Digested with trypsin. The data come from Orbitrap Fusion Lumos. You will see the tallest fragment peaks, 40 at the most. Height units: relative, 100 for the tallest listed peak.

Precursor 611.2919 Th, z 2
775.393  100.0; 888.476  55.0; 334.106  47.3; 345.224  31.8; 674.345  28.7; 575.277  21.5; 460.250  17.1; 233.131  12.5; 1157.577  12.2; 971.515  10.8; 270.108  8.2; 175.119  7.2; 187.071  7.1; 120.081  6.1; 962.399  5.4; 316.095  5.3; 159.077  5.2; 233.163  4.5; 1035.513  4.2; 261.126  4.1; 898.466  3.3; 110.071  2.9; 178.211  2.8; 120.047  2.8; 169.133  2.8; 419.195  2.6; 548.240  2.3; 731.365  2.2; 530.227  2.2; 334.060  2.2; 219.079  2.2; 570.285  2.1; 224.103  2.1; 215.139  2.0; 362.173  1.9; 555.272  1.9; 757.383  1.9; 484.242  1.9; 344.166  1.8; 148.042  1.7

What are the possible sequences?
DAM(ox)ITVDDGIR (confidence 99%)

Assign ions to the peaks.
{"a2": 159.077, "y1": 175.119, "b2": 187.071, "int(IT)": 215.139, "int(AM(ox))": 219.079, "int(M(ox)I-CO)": 233.131, "int(M(ox)I)": 261.126, "b3-CH4SO": 270.108, "b3-H2O": 316.095, "b3": 334.106, "int(M(ox)IT-H2O)": 344.166, "y3": 345.224, "int(M(ox)IT)": 362.173, "y4": 460.250, "b5-CH4SO": 484.242, "b5-H2O": 530.227, "b5": 548.240, "y5": 575.277, "y6": 674.345, "y7-H2O": 757.383, "y7": 775.393, "y8": 888.476, "y9-CH4SO": 971.515, "y9": 1035.513}